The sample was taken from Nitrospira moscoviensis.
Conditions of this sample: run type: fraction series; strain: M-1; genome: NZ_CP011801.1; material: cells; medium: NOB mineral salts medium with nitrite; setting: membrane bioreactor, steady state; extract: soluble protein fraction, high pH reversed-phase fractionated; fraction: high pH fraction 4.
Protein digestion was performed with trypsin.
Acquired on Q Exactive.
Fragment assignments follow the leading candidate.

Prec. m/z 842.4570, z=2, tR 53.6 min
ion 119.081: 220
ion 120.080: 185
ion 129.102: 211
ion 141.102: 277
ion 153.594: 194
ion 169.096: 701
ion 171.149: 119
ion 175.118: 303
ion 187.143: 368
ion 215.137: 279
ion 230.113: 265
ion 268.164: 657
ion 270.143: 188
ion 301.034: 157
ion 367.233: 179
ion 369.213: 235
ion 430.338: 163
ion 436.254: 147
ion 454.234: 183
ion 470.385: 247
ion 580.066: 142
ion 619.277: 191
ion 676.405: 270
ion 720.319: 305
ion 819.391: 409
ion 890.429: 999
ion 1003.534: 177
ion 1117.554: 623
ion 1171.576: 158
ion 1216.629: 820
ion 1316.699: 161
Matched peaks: y1 175.118, y7 619.277, y8 720.319, y9 819.391, y10 890.429, y11 1003.534, y12 1117.554, y13 1216.629, b4 369.213, PA-CO internal 141.102, PA internal 169.096, PAV internal 268.164, TPA internal 270.143, PAVV internal 367.233
Proposed sequence: VTPAVVNIAVTGGGEGSR (highly likely, 90%)
Modifications: none | Share of listed intensity explained: 64% | Cleavages seen: 9 of 17 | Protein match: Putative periplasmic serine endoprotease DegP-like (htrA, A0A0K2GGK4) | Protein positions: 52-69 | Species: Nitrospira moscoviensis